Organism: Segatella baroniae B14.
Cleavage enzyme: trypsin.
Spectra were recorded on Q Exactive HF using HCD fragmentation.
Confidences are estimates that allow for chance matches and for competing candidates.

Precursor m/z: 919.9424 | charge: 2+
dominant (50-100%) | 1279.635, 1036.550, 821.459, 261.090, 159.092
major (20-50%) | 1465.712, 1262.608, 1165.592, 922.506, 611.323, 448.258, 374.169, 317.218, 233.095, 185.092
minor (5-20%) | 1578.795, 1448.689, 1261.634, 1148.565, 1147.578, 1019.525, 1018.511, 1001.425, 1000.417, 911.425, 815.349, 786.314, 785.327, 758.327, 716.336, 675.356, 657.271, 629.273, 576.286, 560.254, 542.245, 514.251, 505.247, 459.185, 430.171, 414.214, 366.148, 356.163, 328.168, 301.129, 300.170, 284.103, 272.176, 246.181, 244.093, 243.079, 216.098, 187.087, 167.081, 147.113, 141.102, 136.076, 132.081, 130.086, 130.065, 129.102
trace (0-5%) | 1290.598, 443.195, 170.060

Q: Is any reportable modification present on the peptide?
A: No.

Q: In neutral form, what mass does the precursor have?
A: In daltons, 1837.870, from (m/z − 1.00728) × 2.

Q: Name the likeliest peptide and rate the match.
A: EMLWNENTPLYMAVK (confident)

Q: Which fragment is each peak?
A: {"821.459": "y7", "1279.635": "y11", "261.090": "b2", "159.092": "imm. W", "1036.550": "y9", "233.095": "a2", "1165.592": "y10", "1465.712": "y12", "448.258": "y4", "922.506": "y8", "611.323": "y5", "317.218": "y3", "1262.608": "y11-NH3", "576.286": "internal-PLYMA", "300.170": "internal-LW", "356.163": "b3-H2O", "542.245": "b4-H2O", "147.113": "y1", "272.176": "internal-LW-CO", "675.356": "internal-PLYMAV", "301.129": "internal-WN", "246.181": "y2", "1019.525": "y9-NH3", "560.254": "b4", "1147.578": "y10-H2O", "136.076": "imm. Y", "243.079": "b2-H2O", "1448.689": "y12-NH3", "1148.565": "y10-NH3", "430.171": "internal-WNE", "657.271": "b5-NH3", "129.102": "y1-H2O", "244.093": "internal-NE", "1261.634": "y11-H2O", "414.214": "internal-LWN", "130.086": "y1-NH3", "785.327": "b6-H2O", "786.314": "b6-NH3", "1578.795": "y13", "1001.425": "b8-H2O isotope", "505.247": "internal-PLYM", "1000.417": "b8-H2O", "366.148": "internal-YMA", "911.425": "parent-NH3^2+", "216.098": "internal-NT", "459.185": "internal-NENT"}

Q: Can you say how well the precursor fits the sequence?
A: That is an error of -2.2 ppm, since the calculated m/z is 919.9444.

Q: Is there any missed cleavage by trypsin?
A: None were missed.